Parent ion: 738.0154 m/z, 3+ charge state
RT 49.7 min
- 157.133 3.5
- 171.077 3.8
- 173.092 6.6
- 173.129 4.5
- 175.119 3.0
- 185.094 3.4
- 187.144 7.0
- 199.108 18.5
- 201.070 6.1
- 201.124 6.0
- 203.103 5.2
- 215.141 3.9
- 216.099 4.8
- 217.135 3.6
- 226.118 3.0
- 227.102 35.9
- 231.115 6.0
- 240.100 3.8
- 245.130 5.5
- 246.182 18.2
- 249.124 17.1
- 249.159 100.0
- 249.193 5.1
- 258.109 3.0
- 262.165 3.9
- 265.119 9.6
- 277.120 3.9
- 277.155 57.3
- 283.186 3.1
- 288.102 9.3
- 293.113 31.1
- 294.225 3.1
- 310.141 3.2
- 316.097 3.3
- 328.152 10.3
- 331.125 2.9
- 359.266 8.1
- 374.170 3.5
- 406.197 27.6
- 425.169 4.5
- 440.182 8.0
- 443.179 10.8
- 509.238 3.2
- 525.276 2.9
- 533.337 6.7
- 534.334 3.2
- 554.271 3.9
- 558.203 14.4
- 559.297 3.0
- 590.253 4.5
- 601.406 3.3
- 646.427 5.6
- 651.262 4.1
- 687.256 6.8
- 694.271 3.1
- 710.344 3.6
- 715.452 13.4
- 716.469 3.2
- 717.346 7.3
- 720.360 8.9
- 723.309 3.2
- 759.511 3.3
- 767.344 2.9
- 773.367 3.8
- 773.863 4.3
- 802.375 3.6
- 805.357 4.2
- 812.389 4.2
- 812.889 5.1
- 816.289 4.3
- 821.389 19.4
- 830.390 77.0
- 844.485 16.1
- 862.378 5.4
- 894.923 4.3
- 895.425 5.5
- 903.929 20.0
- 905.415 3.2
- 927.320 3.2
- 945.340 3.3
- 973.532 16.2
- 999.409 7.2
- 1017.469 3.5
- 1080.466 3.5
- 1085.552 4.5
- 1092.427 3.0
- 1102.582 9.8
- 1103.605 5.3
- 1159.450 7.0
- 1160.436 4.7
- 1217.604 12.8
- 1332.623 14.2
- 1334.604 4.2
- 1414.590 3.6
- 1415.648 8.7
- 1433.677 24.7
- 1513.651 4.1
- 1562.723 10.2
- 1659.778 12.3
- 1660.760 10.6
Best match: IYEFPETDDEEENK[GG]LVK (prob. 99%)
Modified residues: a diglycine remnant of ubiquitin on K14
Formula: C97H146N22O37
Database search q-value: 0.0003
Source protein: Septin-7 (SEPTIN7, Q16181)
Protein positions: 222-238
Organism: Homo sapiens
Measured neutral mass: 2211.024 Da
Stretches of unproven order: I1-Y2, V16-K17
Annotated peaks:
m/z 246.182: y2
m/z 359.266: y3
m/z 601.406: y4
m/z 715.452: y5
m/z 844.485: y6
m/z 973.532: y7
m/z 1102.582: y8
m/z 1217.604: y9
m/z 1332.623: y10
m/z 1433.677: y11
m/z 717.346: y11²⁺
m/z 1562.723: y12
m/z 1659.778: y13
m/z 830.390: y13²⁺
m/z 903.929: y14²⁺
m/z 277.155: b2
m/z 406.197: b3
m/z 1085.552: y8-NH3
m/z 1415.648: y11-H2O
m/z 821.389: y13-H2O²⁺
m/z 894.923: y14-H2O²⁺
m/z 895.425: y14-NH3²⁺
m/z 249.159: a2
m/z 199.108: int PE-CO
m/z 217.135: int FP-CO
m/z 227.102: int PE
m/z 245.130: int FP
m/z 249.124: int EF-CO
m/z 265.119: int YE-CO
m/z 277.120: int EF
m/z 293.113: int YE
m/z 310.141: int PET-H2O
m/z 328.152: int PET
m/z 374.170: int EFP
m/z 440.182: int YEF
m/z 443.179: int PETD
m/z 558.203: int PETDD

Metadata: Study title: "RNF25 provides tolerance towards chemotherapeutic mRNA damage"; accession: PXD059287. Sampled organism(s): Homo sapiens. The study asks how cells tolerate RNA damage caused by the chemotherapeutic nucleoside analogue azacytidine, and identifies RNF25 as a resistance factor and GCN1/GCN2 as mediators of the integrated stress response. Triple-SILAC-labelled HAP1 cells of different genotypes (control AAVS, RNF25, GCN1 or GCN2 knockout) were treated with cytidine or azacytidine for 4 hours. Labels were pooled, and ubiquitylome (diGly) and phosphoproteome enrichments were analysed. Recorded for this sample: strain: HAP1; material: cells; dose: 5 µM; time: 4 hours; extract: diGly (ubiquitin remnant) peptide enrichment. Proteolysis was carried out with trypsin. The instrument in this experiment was Q Exactive Plus; ions were fragmented by HCD.